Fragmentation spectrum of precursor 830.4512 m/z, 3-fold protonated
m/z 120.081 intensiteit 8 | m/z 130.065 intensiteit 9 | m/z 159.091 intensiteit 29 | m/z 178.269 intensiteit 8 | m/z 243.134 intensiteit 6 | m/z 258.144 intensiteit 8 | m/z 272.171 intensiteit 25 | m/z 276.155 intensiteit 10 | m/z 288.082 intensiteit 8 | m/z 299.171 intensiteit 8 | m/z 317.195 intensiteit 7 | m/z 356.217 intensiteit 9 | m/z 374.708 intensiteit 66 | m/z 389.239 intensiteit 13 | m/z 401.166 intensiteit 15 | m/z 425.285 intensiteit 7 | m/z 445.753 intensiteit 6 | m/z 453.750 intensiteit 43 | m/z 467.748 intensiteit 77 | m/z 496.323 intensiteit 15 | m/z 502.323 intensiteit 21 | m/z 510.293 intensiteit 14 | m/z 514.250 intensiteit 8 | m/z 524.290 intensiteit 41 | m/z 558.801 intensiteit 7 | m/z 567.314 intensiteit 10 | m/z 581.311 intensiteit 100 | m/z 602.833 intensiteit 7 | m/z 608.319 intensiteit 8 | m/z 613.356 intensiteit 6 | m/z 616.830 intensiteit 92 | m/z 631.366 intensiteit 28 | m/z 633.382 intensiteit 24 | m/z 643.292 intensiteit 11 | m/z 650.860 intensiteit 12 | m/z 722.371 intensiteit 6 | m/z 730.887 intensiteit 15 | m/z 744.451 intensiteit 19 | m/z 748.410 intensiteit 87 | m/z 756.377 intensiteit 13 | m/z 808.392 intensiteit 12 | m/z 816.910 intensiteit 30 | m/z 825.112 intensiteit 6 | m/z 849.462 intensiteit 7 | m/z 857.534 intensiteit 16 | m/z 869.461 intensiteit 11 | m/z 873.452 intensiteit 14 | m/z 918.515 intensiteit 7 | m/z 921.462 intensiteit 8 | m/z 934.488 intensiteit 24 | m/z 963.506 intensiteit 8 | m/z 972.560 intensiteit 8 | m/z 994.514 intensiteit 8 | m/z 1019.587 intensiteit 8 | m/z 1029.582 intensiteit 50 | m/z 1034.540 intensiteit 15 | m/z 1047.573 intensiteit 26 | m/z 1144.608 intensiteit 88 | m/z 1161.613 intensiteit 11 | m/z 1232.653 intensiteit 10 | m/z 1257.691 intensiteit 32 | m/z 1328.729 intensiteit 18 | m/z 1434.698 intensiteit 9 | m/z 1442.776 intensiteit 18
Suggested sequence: (ac)-RLIAHDWLNALDGDLIELLEK, favoured
Identified fragments:
m/z 120.081 intensiteit 8 none | m/z 130.065 intensiteit 9 none | m/z 159.091 intensiteit 29 W immonium | m/z 178.269 intensiteit 8 none | m/z 243.134 intensiteit 6 internal IE | m/z 258.144 intensiteit 8 y2-H2O | m/z 272.171 intensiteit 25 none | m/z 276.155 intensiteit 10 y2 | m/z 288.082 intensiteit 8 internal DGD | m/z 299.171 intensiteit 8 internal LNA | m/z 317.195 intensiteit 7 b5 2+ | m/z 356.217 intensiteit 9 internal LIE | m/z 374.708 intensiteit 66 b6 2+ | m/z 389.239 intensiteit 13 y3 | m/z 401.166 intensiteit 15 internal LDGD | m/z 425.285 intensiteit 7 b3 | m/z 445.753 intensiteit 6 none | m/z 453.750 intensiteit 43 none | m/z 467.748 intensiteit 77 b7 2+ | m/z 496.323 intensiteit 15 b4 | m/z 502.323 intensiteit 21 y4 | m/z 510.293 intensiteit 14 none | m/z 514.250 intensiteit 8 none | m/z 524.290 intensiteit 41 b8 2+ | m/z 558.801 intensiteit 7 none | m/z 567.314 intensiteit 10 none | m/z 581.311 intensiteit 100 b9 2+ | m/z 602.833 intensiteit 7 none | m/z 608.319 intensiteit 8 b10-NH3 2+ | m/z 613.356 intensiteit 6 y5-H2O | m/z 616.830 intensiteit 92 b10 2+ | m/z 631.366 intensiteit 28 y5 | m/z 633.382 intensiteit 24 b5 | m/z 643.292 intensiteit 11 none | m/z 650.860 intensiteit 12 none | m/z 722.371 intensiteit 6 b12-NH3 2+ | m/z 730.887 intensiteit 15 b12 2+ | m/z 744.451 intensiteit 19 y6 | m/z 748.410 intensiteit 87 b6 | m/z 756.377 intensiteit 13 none | m/z 808.392 intensiteit 12 b14-NH3 2+ | m/z 816.910 intensiteit 30 b14 2+ | m/z 825.112 intensiteit 6 none | m/z 849.462 intensiteit 7 none | m/z 857.534 intensiteit 16 y7 | m/z 869.461 intensiteit 11 none | m/z 873.452 intensiteit 14 b15 2+ | m/z 918.515 intensiteit 7 none | m/z 921.462 intensiteit 8 none | m/z 934.488 intensiteit 24 b7 | m/z 963.506 intensiteit 8 none | m/z 972.560 intensiteit 8 y8 | m/z 994.514 intensiteit 8 b17 2+ | m/z 1019.587 intensiteit 8 none | m/z 1029.582 intensiteit 50 y9 | m/z 1034.540 intensiteit 15 none | m/z 1047.573 intensiteit 26 b8 | m/z 1144.608 intensiteit 88 y10 | m/z 1161.613 intensiteit 11 b9 | m/z 1232.653 intensiteit 10 b10 | m/z 1257.691 intensiteit 32 y11 | m/z 1328.729 intensiteit 18 y12 | m/z 1434.698 intensiteit 9 none | m/z 1442.776 intensiteit 18 y13

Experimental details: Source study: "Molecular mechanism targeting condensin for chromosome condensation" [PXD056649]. Species sampled: Saccharomyces cerevisiae. Sample conditions: material: recombinant Sgo1 (350-590) with Ycg1 (6-932, delta 499-555)-Brn1 (384-529); treatment: BS3 crosslinking; extract: gel band, trypsin digest. Digested with trypsin. Data were collected on Orbitrap Fusion Lumos.